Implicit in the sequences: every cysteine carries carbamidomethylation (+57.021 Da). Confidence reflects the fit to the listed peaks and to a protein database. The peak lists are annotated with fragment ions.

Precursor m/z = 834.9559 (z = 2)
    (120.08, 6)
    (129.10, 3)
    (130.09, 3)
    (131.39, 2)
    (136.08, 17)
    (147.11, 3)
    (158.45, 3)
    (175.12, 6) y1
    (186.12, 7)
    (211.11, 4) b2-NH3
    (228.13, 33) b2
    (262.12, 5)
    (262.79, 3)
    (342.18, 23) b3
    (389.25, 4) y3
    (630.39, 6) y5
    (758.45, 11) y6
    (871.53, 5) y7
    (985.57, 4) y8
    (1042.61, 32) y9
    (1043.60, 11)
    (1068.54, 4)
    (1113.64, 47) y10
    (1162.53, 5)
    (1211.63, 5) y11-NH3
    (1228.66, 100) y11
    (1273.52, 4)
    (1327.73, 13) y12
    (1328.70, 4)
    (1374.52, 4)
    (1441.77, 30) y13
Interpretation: VQNVDAGNLQQLLTR
Estimated probability: 0.99
Mods: none
Elemental formula: C70H121N23O24
Source protein: Centrosomin isoform X1 (LOC113501081, A0A7E5WBV2)
Residues: 265-279
Taxon: Trichoplusia ni

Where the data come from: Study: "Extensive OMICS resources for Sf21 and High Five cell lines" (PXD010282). Species listed for the study: Spodoptera frugiperda and Trichoplusia ni. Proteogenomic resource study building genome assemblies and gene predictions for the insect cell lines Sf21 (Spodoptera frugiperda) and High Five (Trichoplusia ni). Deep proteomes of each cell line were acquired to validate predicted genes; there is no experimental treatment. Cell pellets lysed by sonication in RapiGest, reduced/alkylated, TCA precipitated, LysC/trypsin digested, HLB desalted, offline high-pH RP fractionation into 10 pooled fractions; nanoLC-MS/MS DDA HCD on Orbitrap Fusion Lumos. Recorded for this sample: strain: High Five; material: cells; extract: tryptic peptides, high pH reversed-phase prefractionated; method: MaxQuant Andromeda peak list, HCD FTMS. Protease used: trypsin. The peak lists were processed by MaxQuant, which moves fragments of known charge to their 1+ m/z.